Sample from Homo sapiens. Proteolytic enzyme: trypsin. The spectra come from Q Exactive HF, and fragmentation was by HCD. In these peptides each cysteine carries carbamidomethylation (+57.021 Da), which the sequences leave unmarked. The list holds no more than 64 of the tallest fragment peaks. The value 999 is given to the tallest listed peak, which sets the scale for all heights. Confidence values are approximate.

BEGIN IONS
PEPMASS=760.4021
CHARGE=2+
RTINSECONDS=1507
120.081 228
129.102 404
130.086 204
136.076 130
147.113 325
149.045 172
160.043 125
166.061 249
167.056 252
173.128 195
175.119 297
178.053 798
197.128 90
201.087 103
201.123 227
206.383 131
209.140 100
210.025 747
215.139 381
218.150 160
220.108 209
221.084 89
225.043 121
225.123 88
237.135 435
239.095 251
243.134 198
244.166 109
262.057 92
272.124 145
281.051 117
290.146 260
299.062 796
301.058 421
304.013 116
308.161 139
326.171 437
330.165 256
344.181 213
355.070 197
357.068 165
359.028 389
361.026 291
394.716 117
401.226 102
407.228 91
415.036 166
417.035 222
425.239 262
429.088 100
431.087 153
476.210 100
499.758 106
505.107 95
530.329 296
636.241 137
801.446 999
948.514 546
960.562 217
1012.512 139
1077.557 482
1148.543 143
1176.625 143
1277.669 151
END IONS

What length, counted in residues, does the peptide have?
Number of residues: 14.

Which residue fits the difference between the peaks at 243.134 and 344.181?
For a gap of 101.047, the match is threonine (T), with residue mass 101.048.

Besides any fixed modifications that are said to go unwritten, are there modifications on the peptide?
Modifications to report: none.

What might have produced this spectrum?
EITVEFPSSPGTKK - very strong, 99%

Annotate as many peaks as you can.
[(147.11, "y1+"), (530.33, "y5+"), (801.45, "y8+"), (401.23, "y8++"), (948.51, "y9+"), (1077.56, "y10+"), (1176.63, "y11+"), (1277.67, "y12+"), (243.13, "b2+"), (344.18, "b3+"), (129.10, "y1-H2O+"), (130.09, "y1-NH3+"), (225.12, "b2-H2O+"), (326.17, "b3-H2O+"), (425.24, "b4-H2O+"), (215.14, "a2+"), (272.12, "int(PSS)"), (330.17, "int(TVE)"), (120.08, "imm(F)")]

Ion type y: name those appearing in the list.
y1, y5, y8, y9, y10, y11 and y12.